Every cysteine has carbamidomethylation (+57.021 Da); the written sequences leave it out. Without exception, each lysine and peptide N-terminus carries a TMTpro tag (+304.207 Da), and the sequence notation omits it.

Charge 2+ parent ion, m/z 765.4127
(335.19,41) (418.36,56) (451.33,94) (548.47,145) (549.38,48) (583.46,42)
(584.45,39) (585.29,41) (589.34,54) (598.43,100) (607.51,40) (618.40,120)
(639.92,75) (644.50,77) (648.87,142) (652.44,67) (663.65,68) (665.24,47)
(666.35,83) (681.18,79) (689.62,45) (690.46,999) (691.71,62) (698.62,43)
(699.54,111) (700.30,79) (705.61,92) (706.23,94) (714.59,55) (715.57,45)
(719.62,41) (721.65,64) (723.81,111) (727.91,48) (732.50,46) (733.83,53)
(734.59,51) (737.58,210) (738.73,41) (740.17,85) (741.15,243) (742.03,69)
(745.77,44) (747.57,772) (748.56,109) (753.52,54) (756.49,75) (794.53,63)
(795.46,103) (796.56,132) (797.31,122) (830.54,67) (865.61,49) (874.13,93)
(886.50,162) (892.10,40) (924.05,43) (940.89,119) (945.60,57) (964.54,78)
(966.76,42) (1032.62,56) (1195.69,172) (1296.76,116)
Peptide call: LIIWDSYTTN 0.90
Theoretical neutral mass: 1528.8098 Da
Bonds covered: 7 of 9
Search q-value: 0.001
Identified fragments: y3 at 335.19; b1 at 418.36; y5 at 585.29; b3 at 644.50; precursor-18^2+ at 756.49; b4 at 830.54; y7 at 886.50; b5 at 945.60; b6 at 1032.62; b7 at 1195.69; b8 at 1296.76

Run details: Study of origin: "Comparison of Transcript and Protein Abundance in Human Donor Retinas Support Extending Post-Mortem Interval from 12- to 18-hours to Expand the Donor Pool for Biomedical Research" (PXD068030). This sample is of Homo sapiens origin. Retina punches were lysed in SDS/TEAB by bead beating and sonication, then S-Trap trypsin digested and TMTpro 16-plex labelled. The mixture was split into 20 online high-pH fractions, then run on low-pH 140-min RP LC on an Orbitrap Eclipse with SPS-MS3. Sample conditions: material: retina (macular punch inferior to fovea); mixed in multiplex: post-mortem interval 12 h and 18 h, 7 donors; fraction: high pH fraction 30% acetonitrile. Proteins were subjected to digestion with trypsin. Instrument used: Orbitrap Eclipse. Fragmentation used: CID. The fragment scans are low resolution (about ±0.5 m/z).